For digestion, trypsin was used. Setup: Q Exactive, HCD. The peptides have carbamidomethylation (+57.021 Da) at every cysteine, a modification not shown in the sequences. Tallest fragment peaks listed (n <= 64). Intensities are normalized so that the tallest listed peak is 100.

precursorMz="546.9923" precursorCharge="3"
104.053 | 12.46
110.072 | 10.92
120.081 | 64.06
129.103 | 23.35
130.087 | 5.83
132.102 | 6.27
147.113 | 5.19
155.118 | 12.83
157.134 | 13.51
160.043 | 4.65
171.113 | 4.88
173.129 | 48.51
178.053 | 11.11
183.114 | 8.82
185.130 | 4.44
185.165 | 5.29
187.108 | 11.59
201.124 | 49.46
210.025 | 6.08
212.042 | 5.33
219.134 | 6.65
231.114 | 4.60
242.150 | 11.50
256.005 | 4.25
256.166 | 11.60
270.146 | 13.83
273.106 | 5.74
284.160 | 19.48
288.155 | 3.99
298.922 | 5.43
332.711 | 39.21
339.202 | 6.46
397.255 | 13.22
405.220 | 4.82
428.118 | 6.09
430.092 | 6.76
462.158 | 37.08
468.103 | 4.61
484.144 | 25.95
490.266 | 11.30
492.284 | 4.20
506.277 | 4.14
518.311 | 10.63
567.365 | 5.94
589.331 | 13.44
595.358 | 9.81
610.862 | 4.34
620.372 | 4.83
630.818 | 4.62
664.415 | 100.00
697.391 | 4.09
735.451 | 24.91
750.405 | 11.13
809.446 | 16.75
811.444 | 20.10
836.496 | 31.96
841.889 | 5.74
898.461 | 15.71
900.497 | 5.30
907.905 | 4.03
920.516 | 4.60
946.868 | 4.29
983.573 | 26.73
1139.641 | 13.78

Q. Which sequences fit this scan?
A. LSTVVGVFTAPGLHLK
Confidence: secure

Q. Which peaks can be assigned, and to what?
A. 147.113 -> y1, 397.255 -> y3, 567.365 -> y5, 664.415 -> y6, 332.711 -> y6 2+, 735.451 -> y7, 836.496 -> y8, 983.573 -> y9, 492.284 -> y9 2+, 1139.641 -> y11, 201.124 -> b2, 129.103 -> y1-H2O, 130.087 -> y1-NH3, 610.862 -> y12-H2O 2+, 183.114 -> b2-H2O, 284.160 -> b3-H2O, 173.129 -> a2, 171.113 -> internal-GL, 256.166 -> internal-VVG, 270.146 -> internal-TAP, 288.155 -> internal-STV, 339.202 -> internal-APGL, 518.311 -> internal-PGLHL, 110.072 -> Imm-H, 120.081 -> Imm-F